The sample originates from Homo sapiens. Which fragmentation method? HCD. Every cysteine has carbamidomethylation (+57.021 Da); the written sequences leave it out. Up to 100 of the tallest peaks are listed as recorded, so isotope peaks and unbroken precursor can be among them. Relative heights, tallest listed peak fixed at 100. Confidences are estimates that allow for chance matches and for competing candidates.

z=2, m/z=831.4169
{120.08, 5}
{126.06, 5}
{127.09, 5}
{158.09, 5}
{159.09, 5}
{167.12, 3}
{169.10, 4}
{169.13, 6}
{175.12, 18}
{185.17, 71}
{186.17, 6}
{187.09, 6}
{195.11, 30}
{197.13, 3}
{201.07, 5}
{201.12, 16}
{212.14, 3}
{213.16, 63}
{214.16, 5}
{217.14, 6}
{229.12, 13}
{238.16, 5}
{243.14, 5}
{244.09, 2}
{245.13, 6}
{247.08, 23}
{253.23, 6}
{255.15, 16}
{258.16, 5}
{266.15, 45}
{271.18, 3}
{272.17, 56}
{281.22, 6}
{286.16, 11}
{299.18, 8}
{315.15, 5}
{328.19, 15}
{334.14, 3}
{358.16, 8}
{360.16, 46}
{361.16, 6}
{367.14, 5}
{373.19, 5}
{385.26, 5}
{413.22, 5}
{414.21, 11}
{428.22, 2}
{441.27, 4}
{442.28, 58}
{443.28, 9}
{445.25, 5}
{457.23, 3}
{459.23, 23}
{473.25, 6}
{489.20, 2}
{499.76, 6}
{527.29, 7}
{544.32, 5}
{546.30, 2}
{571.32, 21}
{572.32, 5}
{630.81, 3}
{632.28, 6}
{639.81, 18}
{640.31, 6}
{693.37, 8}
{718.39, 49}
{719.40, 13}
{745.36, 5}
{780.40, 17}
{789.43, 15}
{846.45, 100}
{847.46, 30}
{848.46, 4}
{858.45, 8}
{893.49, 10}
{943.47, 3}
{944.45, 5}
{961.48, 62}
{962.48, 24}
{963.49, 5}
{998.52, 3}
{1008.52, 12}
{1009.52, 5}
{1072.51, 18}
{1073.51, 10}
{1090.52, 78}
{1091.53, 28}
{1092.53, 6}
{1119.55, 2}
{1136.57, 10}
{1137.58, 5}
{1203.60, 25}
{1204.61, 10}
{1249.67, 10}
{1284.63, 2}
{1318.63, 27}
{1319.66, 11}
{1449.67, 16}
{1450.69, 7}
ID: VLMDIEDGAFEGLPR - near certain, 99%
Formula: C73H116N18O24S; Monoisotopic mass: 1660.8131 Da; Precursor mass error: +3.7 ppm; Intensity explained: 73%; Bond coverage: 13 of 14; Source protein: Transforming growth factor beta activator LRRC32 (LRRC32, Q14392); Species: Homo sapiens; Residues the ladder does not order: V1-L2
Identified fragments: 175.12 (y1), 272.17 (y2), 385.26 (y3), 442.28 (y4), 571.32 (y5), 718.39 (y6), 789.43 (y7), 846.45 (y8), 961.48 (y9), 1090.52 (y10), 1203.60 (y11), 1318.63 (y12), 1449.67 (y13), 213.16 (b2), 459.23 (b4), 572.32 (b5), 944.45 (b9), 158.09 (y1-NH3), 255.15 (y2-NH3), 943.47 (y9-H2O), 1072.51 (y10-H2O), 185.17 (a2), 544.32 (a5), 201.12 (int DI-CO), 217.14 (int LM-CO), 229.12 (int DI), 243.14 (int IE), 244.09 (int DGA), 245.13 (int LM), 247.08 (int MD), 358.16 (int DIE), 360.16 (int LMD), 473.25 (int LMDI), 489.20 (int MDIE), 120.08 (imm. F), 186.17 (a2 isotope), 214.16 (b2 isotope), 361.16 (int LMD isotope), 443.28 (y4 isotope), 719.40 (y6 isotope), 847.46 (y8 isotope), 848.46 (y8 2nd isotope), 962.48 (y9 isotope), 963.49 (y9 2nd isotope), 1073.51 (y10-H2O isotope), 1091.53 (y10 isotope), 1092.53 (y10 2nd isotope), 1204.61 (y11 isotope), 1450.69 (y13 isotope)